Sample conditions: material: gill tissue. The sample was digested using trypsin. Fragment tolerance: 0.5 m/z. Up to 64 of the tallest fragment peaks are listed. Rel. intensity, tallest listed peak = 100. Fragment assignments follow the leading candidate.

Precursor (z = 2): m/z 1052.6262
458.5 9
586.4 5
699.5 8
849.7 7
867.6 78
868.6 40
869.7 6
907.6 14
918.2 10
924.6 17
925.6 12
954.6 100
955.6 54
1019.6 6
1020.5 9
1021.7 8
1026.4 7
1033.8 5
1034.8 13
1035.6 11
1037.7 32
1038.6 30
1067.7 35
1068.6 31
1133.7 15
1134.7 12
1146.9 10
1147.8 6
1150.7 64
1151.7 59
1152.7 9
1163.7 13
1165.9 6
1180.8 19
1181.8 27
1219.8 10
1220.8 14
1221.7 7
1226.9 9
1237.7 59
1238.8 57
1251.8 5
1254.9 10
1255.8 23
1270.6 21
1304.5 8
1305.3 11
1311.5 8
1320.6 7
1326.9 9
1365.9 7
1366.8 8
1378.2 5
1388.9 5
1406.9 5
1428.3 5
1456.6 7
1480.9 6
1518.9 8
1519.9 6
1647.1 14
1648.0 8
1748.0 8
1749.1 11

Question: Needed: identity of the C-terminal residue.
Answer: K (lysine).

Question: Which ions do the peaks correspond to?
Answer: 458.5: y4; 586.4: y5; 699.5: y6; 849.7: y8-H2O; 867.6: y8; 868.6: y8 isotope; 907.6: b9-NH3; 924.6: b9; 925.6: b9 isotope; 954.6: y9; 955.6: y9 isotope; 1019.6: b10-H2O; 1037.7: b10; 1067.7: y10; 1133.7: b11-NH3; 1134.7: b11-NH3 isotope; 1150.7: b11; 1151.7: b11 isotope; 1163.7: y11-NH3; 1180.8: y11; 1219.8: b12-H2O; 1220.8: b12-NH3; 1221.7: b12-NH3 isotope; 1237.7: b12; 1238.8: b12 isotope; 1251.8: y12; 1365.9: y13; 1388.9: b14-NH3; 1480.9: y14; 1518.9: b15; 1519.9: b15 isotope; 1647.1: b16; 1648.0: b16 isotope; 1748.0: b17; 1749.1: b17 isotope

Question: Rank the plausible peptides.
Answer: NILLAVDNAILSPALQTPIK (0.99)

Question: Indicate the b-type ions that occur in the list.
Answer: b9, b10, b11, b12, b15, b16 and b17.

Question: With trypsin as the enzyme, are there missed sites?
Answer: None were missed.

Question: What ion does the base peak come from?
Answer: The peak at m/z 954.6 is assigned to y9, which represents the last 9 residues (SPALQTPIK), charge 1+.